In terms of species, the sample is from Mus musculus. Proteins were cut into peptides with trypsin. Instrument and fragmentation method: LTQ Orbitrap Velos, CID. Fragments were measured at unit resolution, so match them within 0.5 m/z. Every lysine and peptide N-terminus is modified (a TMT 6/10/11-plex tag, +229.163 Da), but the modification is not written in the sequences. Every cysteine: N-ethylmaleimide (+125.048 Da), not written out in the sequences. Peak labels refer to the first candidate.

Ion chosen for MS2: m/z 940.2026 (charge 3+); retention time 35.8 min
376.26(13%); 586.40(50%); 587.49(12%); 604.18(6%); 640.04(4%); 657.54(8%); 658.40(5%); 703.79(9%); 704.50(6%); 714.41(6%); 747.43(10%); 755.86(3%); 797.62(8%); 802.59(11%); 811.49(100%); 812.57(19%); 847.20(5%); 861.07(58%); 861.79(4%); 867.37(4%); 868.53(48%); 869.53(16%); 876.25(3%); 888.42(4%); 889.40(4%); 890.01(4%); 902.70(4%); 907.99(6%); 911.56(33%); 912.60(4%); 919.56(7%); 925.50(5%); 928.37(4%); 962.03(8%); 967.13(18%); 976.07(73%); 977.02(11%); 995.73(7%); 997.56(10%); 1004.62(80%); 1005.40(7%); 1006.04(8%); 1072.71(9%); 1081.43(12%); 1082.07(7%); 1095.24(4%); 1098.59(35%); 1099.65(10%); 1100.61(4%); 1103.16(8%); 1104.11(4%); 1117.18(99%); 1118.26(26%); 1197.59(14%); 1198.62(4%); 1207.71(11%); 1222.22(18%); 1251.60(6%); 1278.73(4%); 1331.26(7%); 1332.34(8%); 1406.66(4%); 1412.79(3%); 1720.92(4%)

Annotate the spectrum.
y1 (376.26), y3 (586.40), y3 M+1 (587.49), b11(2+) (640.04), y4 (657.54), b12(2+) (703.79), y5 (714.41), b13(2+) (747.43), y14-18(2+) (797.62), b14-18(2+) or y22(3+) (802.59), y6 (811.49), y6 M+1 (812.57), b15(2+) (861.07), y7 (868.53), y7 M+1 (869.53), b16(2+) (911.56), b17-18(2+) (967.13), b17(2+) (976.07), y8 (997.56), b18(2+) (1004.62), b20-18(2+) (1072.71), b20(2+) (1081.43), y9 (1098.59), y9 M+1 (1099.65), b21(2+) (1117.18), y10 (1197.59), y10 M+1 (1198.62), b10 (1207.71), b23(2+) (1222.22), y23(2+) (1251.60), b11 (1278.73), b12 (1406.66), y12 (1412.79), b15 (1720.92)

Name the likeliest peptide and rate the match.
SPRPTSAPAIAQSQVTEGPGAPIK - 99%

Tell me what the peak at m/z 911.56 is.
Identity of m/z 911.56: b16(2+) - the first 16 residues (SPRPTSAPAIAQSQVT), charge 2+.

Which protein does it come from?
Protein 4.1 (Epb41, P48193), residues 556 to 579.

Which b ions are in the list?
b10, b11, b12, b13, b15, b16, b17, b18, b20, b21 and b23.

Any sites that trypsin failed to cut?
Missed sites: 0.